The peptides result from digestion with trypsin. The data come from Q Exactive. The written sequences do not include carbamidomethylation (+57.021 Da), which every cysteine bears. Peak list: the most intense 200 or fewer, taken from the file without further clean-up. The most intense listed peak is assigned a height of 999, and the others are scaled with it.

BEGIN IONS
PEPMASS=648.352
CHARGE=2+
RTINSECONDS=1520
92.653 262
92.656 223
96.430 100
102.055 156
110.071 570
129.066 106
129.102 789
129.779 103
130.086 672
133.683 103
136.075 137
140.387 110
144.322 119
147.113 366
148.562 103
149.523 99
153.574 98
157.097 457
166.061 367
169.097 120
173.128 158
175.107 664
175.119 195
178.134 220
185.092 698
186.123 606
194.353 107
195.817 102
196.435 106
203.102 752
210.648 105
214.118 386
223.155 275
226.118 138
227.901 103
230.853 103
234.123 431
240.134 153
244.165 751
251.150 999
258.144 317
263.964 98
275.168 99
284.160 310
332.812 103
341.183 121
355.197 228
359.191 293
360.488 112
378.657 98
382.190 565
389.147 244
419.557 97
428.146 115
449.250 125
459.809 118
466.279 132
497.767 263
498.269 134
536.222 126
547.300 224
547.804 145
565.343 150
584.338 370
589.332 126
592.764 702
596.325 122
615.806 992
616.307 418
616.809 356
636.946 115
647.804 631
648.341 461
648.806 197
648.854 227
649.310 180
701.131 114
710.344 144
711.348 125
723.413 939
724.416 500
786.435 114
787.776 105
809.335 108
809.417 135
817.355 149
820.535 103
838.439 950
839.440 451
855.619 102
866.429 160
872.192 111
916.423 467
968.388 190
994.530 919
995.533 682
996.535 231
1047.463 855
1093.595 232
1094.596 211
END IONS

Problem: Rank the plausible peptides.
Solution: TTVGVDGTVYRK (0.99)

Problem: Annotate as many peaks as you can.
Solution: y7 = 838.439, y6 = 723.413, y9 = 994.530, y1-18 = 129.102, b2 = 203.102, b2-18 = 185.092, y9 M+1 = 995.533, y1-17 = 130.086, a2 = 175.107, y6 M+1 = 724.416, y7 M+1 = 839.440, y1 = 147.113, internal-TVG = 258.144, b3-18 = 284.160, b4 = 359.191, y9(2+) = 497.767, y10 = 1093.595, y9 M+2 = 996.535, y10(2+) = 547.300, y10 M+1 = 1094.596, internal-TVG-18 = 240.134, y4 = 565.343, y10(2+) M+1 = 547.804, immonium Y = 136.075, y9(2+) M+1 = 498.269, y3 = 466.279, y3-17 = 449.250, b4-18 = 341.183
Probably co-isolated: LHMVEEGEEPK, 2+, precursor 649.31. Ions: y2 = 244.165, b2 = 251.150, b3 = 382.190, y7 = 817.355, y8 = 916.423, y9 = 1047.463